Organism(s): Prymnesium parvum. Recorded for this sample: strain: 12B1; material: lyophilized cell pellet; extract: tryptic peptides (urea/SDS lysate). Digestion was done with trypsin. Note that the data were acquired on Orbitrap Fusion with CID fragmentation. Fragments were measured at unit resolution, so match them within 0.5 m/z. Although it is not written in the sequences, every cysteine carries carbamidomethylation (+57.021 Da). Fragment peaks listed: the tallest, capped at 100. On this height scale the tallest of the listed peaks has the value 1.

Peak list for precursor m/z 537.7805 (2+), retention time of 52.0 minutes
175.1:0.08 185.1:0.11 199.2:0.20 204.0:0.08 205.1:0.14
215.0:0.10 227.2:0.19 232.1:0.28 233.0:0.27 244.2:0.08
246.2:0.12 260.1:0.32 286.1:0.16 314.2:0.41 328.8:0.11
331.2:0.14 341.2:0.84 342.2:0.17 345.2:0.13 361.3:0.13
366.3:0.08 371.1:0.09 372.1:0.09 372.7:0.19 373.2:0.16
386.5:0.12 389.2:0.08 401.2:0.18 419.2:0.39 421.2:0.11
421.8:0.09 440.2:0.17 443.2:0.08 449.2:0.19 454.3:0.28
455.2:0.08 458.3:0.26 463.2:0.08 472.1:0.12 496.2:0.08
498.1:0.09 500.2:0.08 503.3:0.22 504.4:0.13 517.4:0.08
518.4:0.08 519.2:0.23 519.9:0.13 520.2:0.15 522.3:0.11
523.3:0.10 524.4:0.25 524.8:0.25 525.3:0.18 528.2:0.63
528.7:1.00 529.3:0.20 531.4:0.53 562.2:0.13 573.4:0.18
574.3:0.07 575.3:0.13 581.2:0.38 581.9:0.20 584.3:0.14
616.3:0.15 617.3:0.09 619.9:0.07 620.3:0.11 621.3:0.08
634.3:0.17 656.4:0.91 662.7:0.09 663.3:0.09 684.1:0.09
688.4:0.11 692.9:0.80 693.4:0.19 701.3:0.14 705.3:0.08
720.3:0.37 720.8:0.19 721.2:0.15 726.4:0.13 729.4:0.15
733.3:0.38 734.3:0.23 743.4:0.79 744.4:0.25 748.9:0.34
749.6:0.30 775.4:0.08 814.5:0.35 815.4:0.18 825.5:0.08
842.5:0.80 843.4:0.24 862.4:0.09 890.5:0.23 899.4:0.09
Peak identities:
| m/z | ion |
|---|---|
| 175.1 | y1 |
| 232.1 | y2 |
| 331.2 | y3 |
| 656.4 | y6 |
| 743.4 | y7 |
| 842.5 | y8 |
| 419.2 | b4 |
| 314.2 | b3-18 |
| 401.2 | b4-18 |
| 205.1 | a2 |
| 215.0 | b2-18 or y2-17 |
| 726.4 | b7-18 or y7-17 |
| 825.5 | y8-17 or b8-18 |
| 528.7 | p-18(2+) |
Leading candidate: MTVSPEVVGR (very high, 99%)
Mods: none
Calculated mass: 1073.5539 Da
Cleavages seen: 6 of 9
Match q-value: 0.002
Protein: polyribonucleotide nucleotidyltransferase (AB1Y20_019458, A0AB34JR88)
Location: 687-696
Protein's organism: Prymnesium parvum
Neutral mass: 1073.546 Da
Order taken from the database: M1-T2, P5-V7